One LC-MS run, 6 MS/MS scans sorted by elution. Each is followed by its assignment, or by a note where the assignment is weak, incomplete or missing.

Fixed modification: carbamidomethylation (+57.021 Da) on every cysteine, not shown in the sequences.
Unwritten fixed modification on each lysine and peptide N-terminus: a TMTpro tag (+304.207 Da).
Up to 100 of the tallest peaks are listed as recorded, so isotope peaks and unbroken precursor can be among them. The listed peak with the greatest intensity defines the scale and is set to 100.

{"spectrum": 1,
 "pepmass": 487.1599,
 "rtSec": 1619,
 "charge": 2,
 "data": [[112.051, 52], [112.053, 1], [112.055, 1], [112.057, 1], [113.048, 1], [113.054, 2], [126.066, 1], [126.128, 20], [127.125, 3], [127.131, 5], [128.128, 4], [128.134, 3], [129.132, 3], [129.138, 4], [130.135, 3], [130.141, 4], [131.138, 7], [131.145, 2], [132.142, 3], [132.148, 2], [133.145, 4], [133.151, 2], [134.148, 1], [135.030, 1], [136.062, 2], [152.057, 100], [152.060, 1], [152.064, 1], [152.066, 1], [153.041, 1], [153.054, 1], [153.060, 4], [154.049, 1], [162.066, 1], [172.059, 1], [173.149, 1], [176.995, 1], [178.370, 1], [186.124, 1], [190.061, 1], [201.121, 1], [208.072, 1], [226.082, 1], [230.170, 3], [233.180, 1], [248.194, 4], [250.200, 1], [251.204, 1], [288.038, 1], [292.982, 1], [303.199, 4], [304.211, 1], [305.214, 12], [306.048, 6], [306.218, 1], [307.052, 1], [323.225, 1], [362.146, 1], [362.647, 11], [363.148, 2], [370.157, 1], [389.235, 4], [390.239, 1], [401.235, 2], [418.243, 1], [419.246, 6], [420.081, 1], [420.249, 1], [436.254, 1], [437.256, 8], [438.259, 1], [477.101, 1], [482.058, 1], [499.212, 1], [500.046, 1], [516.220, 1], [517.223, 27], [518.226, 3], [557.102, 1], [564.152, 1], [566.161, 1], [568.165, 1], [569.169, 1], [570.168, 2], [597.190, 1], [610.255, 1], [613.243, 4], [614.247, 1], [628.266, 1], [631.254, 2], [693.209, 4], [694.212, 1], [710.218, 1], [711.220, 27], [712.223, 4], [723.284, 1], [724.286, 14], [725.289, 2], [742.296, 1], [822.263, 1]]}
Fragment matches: no assignments
Best hit: unknown

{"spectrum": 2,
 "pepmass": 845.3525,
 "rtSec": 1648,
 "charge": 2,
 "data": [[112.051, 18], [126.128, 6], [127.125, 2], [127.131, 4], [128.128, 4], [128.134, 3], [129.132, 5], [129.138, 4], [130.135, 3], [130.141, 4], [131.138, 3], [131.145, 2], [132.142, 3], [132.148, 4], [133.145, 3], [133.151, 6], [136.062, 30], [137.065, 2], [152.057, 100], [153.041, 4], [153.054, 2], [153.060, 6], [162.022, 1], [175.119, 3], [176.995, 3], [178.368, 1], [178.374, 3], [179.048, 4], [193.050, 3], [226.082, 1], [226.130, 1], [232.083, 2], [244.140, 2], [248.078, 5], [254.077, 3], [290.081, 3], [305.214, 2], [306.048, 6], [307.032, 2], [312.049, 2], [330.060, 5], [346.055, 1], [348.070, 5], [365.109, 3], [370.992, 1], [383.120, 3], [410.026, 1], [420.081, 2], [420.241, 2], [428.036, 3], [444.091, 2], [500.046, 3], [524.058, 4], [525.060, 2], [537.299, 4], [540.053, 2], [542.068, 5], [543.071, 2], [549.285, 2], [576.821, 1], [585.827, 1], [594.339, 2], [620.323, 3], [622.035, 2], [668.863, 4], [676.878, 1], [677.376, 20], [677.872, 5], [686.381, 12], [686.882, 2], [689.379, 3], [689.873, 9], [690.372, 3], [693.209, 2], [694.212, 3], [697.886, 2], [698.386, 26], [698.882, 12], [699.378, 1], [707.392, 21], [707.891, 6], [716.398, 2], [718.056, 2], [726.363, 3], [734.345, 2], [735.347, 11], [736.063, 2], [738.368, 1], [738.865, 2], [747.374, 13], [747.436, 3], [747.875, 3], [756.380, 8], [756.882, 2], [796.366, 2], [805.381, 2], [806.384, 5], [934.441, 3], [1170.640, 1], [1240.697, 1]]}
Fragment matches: no assignments
Best hit: none found

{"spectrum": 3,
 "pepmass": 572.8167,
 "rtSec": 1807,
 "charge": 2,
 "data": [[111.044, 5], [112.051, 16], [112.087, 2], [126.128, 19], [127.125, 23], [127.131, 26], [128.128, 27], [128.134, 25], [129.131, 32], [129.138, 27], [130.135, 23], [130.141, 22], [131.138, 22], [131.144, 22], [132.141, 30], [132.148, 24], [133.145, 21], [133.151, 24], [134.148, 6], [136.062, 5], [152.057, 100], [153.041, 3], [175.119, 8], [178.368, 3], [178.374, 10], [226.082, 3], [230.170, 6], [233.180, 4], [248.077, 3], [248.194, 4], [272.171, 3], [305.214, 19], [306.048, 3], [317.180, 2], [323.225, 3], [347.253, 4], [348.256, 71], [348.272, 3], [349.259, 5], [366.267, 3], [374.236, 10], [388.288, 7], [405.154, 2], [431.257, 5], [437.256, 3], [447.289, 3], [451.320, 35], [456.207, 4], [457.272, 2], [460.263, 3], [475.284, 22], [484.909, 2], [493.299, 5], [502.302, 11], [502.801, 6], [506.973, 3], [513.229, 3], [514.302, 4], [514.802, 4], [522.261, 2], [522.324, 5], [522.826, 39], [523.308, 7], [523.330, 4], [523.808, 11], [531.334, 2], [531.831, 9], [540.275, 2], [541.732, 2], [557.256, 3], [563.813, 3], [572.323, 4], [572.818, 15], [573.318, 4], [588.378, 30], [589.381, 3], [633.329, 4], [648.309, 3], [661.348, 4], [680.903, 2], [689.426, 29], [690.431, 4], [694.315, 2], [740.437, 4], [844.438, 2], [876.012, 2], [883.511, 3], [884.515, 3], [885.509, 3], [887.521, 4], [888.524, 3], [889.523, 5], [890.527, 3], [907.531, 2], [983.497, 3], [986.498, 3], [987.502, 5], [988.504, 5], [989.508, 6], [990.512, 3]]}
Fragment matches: no assignments
Best hit: no peptide assigned

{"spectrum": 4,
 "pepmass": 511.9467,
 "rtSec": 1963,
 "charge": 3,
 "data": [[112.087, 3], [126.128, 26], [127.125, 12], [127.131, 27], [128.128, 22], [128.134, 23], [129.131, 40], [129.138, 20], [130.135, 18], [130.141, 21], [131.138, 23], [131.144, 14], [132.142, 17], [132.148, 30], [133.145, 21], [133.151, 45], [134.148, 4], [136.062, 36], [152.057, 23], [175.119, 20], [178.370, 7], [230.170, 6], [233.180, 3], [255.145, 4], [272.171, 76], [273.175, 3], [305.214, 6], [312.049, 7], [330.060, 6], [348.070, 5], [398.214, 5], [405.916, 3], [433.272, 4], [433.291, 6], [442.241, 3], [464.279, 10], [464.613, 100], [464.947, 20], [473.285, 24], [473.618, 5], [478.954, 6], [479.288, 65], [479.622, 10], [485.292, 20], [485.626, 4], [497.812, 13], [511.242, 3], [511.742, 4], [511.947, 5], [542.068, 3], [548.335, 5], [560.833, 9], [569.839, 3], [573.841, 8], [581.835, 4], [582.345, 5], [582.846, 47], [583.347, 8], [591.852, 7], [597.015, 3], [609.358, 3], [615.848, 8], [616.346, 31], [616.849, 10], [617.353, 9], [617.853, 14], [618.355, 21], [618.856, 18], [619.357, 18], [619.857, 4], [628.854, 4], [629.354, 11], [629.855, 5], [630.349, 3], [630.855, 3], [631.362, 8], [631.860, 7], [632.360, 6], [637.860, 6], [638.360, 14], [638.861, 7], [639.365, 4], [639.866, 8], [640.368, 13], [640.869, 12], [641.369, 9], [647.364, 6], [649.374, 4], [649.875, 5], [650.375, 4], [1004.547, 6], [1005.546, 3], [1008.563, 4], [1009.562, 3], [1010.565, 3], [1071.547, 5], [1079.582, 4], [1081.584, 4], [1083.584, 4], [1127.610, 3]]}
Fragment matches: 175.119 -> y1 +R, 272.171 -> y2 +P, 433.272 -> b1 +Q, 433.291 -> b2²⁺ +K, 497.812 -> b3²⁺ +E, 548.335 -> b4²⁺ +T, 255.145 -> y2-NH3, 442.241 -> y4-H3PO4, 582.846 -> b5-H3PO4²⁺, 479.288 -> prec-H3PO4³⁺, 511.947 -> prec³⁺, 112.087 -> immonium R-NH3, 305.214 -> cleaved tag, 126.128 -> reporter ion, 127.125 -> reporter ion, 127.131 -> reporter ion, 128.128 -> reporter ion, 128.134 -> reporter ion, 129.131 -> reporter ion, 129.138 -> reporter ion, 130.135 -> reporter ion, 130.141 -> reporter ion, 131.138 -> reporter ion, 131.144 -> reporter ion, 132.142 -> reporter ion, 132.148 -> reporter ion, 133.145 -> reporter ion, 133.151 -> reporter ion, 134.148 -> reporter ion, 273.175 -> y2 isotope, 479.622 -> prec-H3PO4³⁺ isotope, 583.347 -> b5-H3PO4²⁺ isotope
Best hit: QKETS[Phospho]PR
Estimated probability: 0.90
Lower-ranked matches: none close
Mass error: -1.7 ppm
Explained intensity: 50%
Bonds covered: 6 of 6
Species: Mus musculus

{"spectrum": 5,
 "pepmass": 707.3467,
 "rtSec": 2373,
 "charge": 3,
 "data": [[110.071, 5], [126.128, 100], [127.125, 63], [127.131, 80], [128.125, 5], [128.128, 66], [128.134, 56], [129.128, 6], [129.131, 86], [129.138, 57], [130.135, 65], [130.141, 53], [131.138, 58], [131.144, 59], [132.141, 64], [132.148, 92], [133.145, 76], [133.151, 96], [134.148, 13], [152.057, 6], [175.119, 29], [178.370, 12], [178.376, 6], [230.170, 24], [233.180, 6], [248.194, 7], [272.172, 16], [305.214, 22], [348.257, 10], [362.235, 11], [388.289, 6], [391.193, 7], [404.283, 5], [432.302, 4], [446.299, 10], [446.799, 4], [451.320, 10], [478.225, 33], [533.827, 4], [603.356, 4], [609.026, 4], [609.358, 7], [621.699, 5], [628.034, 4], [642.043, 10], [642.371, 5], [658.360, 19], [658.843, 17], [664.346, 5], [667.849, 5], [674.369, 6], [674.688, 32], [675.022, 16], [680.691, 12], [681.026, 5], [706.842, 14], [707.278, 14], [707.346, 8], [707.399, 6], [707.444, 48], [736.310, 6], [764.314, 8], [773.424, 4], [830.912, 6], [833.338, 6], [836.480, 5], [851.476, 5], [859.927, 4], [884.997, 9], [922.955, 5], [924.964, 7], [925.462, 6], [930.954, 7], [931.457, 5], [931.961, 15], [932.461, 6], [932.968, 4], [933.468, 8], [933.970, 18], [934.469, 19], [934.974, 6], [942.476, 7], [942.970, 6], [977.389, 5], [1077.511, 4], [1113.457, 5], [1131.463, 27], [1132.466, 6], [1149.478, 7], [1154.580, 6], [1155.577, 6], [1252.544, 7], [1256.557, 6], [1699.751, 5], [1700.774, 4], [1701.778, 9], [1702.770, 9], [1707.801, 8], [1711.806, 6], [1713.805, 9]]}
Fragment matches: 175.119 -> y1 +R, 391.193 -> y3 +SE, 478.225 -> y4 +S, 764.314 -> y8, 362.235 -> b1 +G, 446.299 -> b3²⁺ +PK, 833.338 -> y9-H3PO4, 977.389 -> y11-H3PO4, 1131.463 -> y13-H3PO4, 830.912 -> y15-H3PO4²⁺, 674.688 -> prec-H3PO4³⁺, 707.346 -> prec³⁺, 305.214 -> cleaved tag, 126.128 -> reporter ion, 127.125 -> reporter ion, 127.131 -> reporter ion, 128.125 -> reporter ion, 128.128 -> reporter ion, 128.134 -> reporter ion, 129.128 -> reporter ion, 129.131 -> reporter ion, 129.138 -> reporter ion, 130.135 -> reporter ion, 130.141 -> reporter ion, 131.138 -> reporter ion, 131.144 -> reporter ion, 132.141 -> reporter ion, 132.148 -> reporter ion, 133.145 -> reporter ion, 133.151 -> reporter ion, 134.148 -> reporter ion, 446.799 -> b3²⁺ isotope, 675.022 -> prec-H3PO4³⁺ isotope, 1132.466 -> y13-H3PO4 isotope
Best hit: GPKPGSGS[Phospho]GGGDSSER
Estimated probability: 0.85
Lower-ranked matches: other - 0.15
Mass error: -0.4 ppm
Explained intensity: 71%
Bonds covered: 6 of 15
Species: Mus musculus

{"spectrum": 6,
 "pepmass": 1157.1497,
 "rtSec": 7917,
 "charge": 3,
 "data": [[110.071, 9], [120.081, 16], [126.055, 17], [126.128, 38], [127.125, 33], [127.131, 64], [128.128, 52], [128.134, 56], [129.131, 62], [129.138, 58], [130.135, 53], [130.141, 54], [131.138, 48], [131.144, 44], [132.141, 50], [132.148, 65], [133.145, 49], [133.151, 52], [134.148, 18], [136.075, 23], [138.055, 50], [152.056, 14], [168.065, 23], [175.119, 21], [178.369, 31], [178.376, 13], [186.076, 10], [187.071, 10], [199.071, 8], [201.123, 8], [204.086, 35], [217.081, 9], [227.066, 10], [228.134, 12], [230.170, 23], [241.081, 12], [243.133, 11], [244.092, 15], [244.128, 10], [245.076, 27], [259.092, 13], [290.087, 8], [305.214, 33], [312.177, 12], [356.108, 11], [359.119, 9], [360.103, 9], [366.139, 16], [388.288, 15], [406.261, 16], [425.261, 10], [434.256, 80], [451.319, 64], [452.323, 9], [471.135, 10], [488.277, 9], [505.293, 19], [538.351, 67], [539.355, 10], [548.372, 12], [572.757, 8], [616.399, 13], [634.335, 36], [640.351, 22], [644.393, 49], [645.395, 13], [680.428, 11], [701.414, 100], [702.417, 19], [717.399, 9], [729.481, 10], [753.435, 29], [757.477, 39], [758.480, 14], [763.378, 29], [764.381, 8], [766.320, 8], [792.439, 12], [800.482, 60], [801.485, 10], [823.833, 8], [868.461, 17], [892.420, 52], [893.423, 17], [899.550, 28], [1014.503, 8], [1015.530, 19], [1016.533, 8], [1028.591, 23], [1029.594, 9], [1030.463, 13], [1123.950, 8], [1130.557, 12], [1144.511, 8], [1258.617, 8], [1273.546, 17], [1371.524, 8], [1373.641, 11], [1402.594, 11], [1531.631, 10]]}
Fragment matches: no assignments
Best hit: unidentified

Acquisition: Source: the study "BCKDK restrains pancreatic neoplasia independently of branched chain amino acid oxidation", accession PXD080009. The origin of the sample is Mus musculus. Mouse pancreas tissue from a KRAS G12D PanIN model was analysed to study the role of BCKDK and BCKDH complex loss in pancreatic neoplasia. Phosphopeptides were enriched and quantified with TMT 16-plex labelling. Experimental condition: material: pancreas tissue; extract: phosphopeptide enrichment (Fe-NTA). Proteins were digested with trypsin. MS/MS on Orbitrap Fusion Lumos, fragmentation by HCD.